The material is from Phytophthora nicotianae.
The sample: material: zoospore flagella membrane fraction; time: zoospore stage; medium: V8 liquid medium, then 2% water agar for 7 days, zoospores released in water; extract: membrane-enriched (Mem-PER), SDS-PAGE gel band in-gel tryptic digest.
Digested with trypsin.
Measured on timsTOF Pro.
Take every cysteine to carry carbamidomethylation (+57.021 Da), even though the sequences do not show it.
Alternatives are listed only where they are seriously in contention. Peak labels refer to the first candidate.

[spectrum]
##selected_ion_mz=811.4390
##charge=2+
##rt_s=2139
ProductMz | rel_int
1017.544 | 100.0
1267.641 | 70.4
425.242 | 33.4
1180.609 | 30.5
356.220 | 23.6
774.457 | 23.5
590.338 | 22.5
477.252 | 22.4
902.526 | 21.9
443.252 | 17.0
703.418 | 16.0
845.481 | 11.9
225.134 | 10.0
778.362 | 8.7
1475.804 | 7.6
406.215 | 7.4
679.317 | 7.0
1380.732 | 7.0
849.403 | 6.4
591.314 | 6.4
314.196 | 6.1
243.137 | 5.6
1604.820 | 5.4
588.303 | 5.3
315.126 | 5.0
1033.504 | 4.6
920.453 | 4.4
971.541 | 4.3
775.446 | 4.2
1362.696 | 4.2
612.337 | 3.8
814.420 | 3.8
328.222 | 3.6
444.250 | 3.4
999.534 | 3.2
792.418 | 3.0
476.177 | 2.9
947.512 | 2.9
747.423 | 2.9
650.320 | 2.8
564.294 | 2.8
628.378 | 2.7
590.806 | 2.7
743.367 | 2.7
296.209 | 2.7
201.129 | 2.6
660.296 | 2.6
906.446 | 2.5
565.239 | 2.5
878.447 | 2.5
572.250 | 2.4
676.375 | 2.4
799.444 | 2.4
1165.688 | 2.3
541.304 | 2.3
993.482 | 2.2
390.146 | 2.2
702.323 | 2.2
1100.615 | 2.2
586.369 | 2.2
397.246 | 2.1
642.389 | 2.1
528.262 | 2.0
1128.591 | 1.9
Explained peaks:
- y4, 406.215
- y5 +A, 477.252
- y6 +I, 590.338
- y7 +I, 703.418
- y8 +A, 774.457
- y10 +GA, 902.526
- b2 +(ac)-SI, 243.137
- b3 +L, 356.220
- b4 +S, 443.252
- y11-NH3, 999.534
- y14-NH3, 1362.696
- y15-NH3, 1475.804
- b4-H2O, 425.242
- b5-H2O, 588.303
- b11-NH3, 1128.591
- a3, 328.222
ID: (ac)-SILSYNGAAIIAMAGK (prob. 99%)
Molecular formula: C72H120N18O22S | Calculated mass: 1620.8545 Da | Precursor mass error: +5.5 ppm | Share of listed intensity explained: 37% | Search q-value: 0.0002 | Organism: Phytophthora nicotianae | Measured neutral mass: 1620.863 Da